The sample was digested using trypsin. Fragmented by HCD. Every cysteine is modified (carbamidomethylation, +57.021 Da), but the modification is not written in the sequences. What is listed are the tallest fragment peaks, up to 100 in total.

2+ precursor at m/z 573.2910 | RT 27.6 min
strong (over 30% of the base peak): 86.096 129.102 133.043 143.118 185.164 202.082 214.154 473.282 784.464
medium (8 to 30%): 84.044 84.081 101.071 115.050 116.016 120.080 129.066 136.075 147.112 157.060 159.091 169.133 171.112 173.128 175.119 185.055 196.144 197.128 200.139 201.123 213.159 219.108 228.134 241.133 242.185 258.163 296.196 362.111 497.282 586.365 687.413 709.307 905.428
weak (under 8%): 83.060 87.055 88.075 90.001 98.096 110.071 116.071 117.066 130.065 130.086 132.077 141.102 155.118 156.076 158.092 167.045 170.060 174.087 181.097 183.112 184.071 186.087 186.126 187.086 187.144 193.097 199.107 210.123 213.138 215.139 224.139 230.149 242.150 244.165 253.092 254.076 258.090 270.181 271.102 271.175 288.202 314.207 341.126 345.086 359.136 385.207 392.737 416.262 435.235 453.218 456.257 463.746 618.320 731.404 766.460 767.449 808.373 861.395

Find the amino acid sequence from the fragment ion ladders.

Precursor (2+) at m/z 573.2910: neutral mass 1144.567 Da.

Series: y; read from: C-terminus; start: water plus a proton (19.018):
y1 175.119: +156.101 = R
y2 288.202: +113.083 = L/I
y3 416.262: +128.060 = Q
y4 473.282: +57.020 = G
y5 586.365: +113.083 = L/I
y6 687.413: +101.048 = T
y7 784.464: +97.051 = P
Gap from the last y ion to MH+: 361.11 = residues not identified by this step

b series | from N-terminus | start H+ (1.007):
b2 202.082: +201.075 = a gap that may be N + S (this step gives no order)
b3 362.111: +160.029 = C(+57.02)

These singly charged ions give only part of the sequence: [201.075 Da]CPTLGQLR. Any L could be I.

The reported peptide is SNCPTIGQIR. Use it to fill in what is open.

- SN: calculated 201.075, observed 201.075
Its calculated mass is 1144.566 Da, and the precursor gives 1144.567.

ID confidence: 99%
Matched peaks:
133.043  imm. C(cam)
86.096  imm. L/I
202.082  b2+
473.282  y4+
784.464  y7+
175.119  y1+
362.111  b3+
586.365  y5+
687.413  y6+
84.044  imm. Q-NH3
185.055  b2-NH3+
101.071  imm. Q
463.746  y8-H2O++
345.086  b3-NH3+
87.055  imm. N
184.071  b2-H2O+
288.202  y2+
392.737  y7++
158.092  y1-NH3+
174.087  a2+
271.175  y2-NH3+
341.126  internal CPT-H2O
766.460  y7-H2O+
359.136  internal CPT
416.262  y3+
456.257  y4-NH3+